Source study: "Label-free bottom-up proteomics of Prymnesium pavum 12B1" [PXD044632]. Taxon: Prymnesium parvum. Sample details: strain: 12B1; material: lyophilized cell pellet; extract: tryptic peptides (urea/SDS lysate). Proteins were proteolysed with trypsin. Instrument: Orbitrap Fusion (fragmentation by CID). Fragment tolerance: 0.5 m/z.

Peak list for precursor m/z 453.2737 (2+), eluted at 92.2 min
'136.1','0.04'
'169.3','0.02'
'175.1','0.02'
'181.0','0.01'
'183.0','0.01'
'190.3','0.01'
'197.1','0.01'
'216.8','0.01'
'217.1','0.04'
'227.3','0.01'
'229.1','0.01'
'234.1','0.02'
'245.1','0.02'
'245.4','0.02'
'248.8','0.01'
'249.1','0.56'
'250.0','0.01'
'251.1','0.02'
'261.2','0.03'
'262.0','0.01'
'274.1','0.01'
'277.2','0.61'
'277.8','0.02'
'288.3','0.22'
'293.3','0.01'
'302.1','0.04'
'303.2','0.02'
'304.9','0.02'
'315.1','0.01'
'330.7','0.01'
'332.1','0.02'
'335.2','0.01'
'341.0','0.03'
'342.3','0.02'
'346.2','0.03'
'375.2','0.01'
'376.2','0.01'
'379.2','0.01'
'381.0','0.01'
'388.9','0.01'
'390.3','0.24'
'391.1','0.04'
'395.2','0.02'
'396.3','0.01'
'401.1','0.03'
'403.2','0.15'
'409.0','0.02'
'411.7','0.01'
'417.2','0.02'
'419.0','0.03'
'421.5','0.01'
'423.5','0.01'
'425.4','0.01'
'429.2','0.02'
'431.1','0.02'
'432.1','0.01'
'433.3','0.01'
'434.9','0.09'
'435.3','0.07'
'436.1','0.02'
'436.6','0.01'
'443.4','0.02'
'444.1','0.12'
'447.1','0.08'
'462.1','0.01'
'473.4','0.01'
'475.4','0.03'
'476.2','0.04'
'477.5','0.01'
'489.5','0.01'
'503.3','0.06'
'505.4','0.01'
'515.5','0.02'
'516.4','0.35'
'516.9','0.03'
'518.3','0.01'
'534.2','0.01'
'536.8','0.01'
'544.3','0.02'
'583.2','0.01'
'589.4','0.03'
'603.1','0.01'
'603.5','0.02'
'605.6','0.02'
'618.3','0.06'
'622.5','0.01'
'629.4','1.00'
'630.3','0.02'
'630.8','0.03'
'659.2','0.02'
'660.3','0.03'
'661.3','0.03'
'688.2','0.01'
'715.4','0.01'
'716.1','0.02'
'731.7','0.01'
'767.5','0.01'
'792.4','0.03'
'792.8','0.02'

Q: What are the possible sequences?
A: LYLIDLR
Reliability: 99%
Other candidates: none found

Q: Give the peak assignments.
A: 136.1: immonium Y | 249.1: a2 | 277.2: b2 | 288.3: y2 | 390.3: b3 | 391.1: b3+i | 403.2: y3 | 444.1: prec-H2O(2+) | 475.4: a4 | 503.3: b4 | 516.4: y4 | 618.3: b5 | 629.4: y5 | 630.3: y5+i | 792.4: y6

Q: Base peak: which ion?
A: Peak at m/z 629.4, assigned y5: the last 5 residues (LIDLR), charge 1+.